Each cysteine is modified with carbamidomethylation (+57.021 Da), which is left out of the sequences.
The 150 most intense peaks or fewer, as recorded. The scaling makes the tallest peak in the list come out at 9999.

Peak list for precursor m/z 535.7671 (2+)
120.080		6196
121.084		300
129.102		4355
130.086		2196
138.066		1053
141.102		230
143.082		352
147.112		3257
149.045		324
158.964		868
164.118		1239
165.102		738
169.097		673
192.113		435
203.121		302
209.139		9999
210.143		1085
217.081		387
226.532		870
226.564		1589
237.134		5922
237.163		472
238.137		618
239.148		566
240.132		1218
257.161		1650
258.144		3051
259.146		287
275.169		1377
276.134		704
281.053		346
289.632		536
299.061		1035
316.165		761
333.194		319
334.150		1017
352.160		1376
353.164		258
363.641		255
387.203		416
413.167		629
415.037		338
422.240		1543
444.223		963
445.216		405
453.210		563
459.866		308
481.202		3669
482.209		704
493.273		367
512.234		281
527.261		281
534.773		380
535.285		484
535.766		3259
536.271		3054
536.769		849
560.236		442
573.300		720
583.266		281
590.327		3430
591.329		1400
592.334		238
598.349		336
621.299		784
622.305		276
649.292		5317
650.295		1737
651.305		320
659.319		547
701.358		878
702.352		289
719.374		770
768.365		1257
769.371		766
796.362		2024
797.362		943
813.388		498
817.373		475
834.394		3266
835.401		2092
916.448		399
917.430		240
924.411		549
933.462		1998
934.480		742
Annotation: 120.080 is Imm-F; 121.084 is Imm-F M+1; 129.102 is y1-H2O; 130.086 is y1-NH3; 141.102 is internal PA-CO; 147.112 is y1; 169.097 is internal PA; 209.139 is a2; 210.143 is a2 M+1; 237.134 is b2; 238.137 is b2 M+1; 257.161 is y2-H2O; 258.144 is y2-NH3; 259.146 is y2-NH3 M+1; 275.169 is y2; 276.134 is internal FQ; 289.632 is b5(2+); 316.165 is internal PAF; 334.150 is b3-H2O; 352.160 is b3; 353.164 is b3 M+1; 413.167 is internal DEPA; 422.240 is y3; 444.223 is internal PAFQ; 453.210 is a4; 481.202 is b4; 482.209 is b4 M+1; 493.273 is y4; 527.261 is p-NH3(2+); 535.766 is p(2+); 536.271 is p(2+) M+1; 536.769 is p(2+) M+2; 560.236 is b5-H2O; 573.300 is y5-NH3; 590.327 is y5; 591.329 is y5 M+1; 592.334 is y5 M+2; 621.299 is a6; 622.305 is a6 M+1; 649.292 is b6; 650.295 is b6 M+1; 701.358 is y6-H2O; 702.352 is y6-NH3; 719.374 is y6; 768.365 is a7; 769.371 is a7 M+1; 796.362 is b7; 797.362 is b7 M+1; 817.373 is y7-NH3; 834.394 is y7; 835.401 is y7 M+1; 916.448 is y8-NH3; 924.411 is b8; 933.462 is y8
Peptide candidates:
1) HVDEPAFQK, 0.99
Molecular formula: C48H71N13O15 | Theoretical neutral mass: 1069.5193 Da | Intensity explained: 84% | Bonds covered: 8 of 8 | Measured neutral mass: 1069.520 Da

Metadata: Sample origin: Fomitopsis pinicola. Enzymatic digestion was performed using trypsin. Measurements were performed with Orbitrap Exploris 480 as the instrument.